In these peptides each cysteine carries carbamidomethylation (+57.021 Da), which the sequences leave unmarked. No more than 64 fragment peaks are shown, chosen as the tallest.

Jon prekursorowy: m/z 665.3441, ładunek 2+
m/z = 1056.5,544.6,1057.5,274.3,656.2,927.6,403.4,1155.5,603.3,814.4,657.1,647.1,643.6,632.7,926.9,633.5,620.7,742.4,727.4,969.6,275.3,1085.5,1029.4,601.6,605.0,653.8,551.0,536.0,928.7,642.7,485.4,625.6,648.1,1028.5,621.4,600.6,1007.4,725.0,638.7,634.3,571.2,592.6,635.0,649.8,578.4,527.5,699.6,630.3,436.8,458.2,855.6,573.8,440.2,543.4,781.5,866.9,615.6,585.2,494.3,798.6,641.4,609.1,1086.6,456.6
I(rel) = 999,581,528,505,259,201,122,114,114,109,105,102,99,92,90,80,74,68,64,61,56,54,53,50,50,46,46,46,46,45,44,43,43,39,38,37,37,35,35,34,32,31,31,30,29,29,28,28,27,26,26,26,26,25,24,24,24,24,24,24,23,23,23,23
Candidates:
1. (ac)-AETNIRAEEVR (prob. 0.99)
Modifications: acetylation on the N-terminus
Formula: C54H92N18O21
Calculated mass: 1328.6684 Da
Precursor error: +3.9 ppm
Cleavages seen: 7 of 10
Source protein: RuvB-like helicase (Tb04.29M18.640, Q583J3)
Position in protein: 2-12
Species: Trypanosoma brucei
Neutral mass: 1328.674 Da
Ion assignments:
m/z 274.3: y(2)
m/z 403.4: y(3)
m/z 436.8: y(7) 2+
m/z 440.2: b(4)-H2O
m/z 458.2: b(4)
m/z 544.6: y(9) 2+
m/z 571.2: b(5)
m/z 603.3: y(5)
m/z 656.2: parent-H2O 2+
m/z 727.4: b(6)
m/z 742.4: y(6)-NH3
m/z 927.6: b(8)
m/z 928.7: b(8) 13C
m/z 969.6: y(8)-NH3
m/z 1028.5: a(9)
m/z 1056.5: b(9)
m/z 1057.5: b(9) 13C
m/z 1155.5: b(10)

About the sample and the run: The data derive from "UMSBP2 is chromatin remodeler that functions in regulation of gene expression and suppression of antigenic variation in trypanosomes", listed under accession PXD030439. Material from Trypanosoma brucei was analysed. Sample details: material: cell lysate; treatment: affinity pull-down with TbUMSBP2 bait; extract: high-salt eluate, SDS-PAGE gel band, tryptic digest. Enzyme: trypsin. These are CID spectra acquired on LTQ Orbitrap. Fragment tolerance: 0.5 m/z.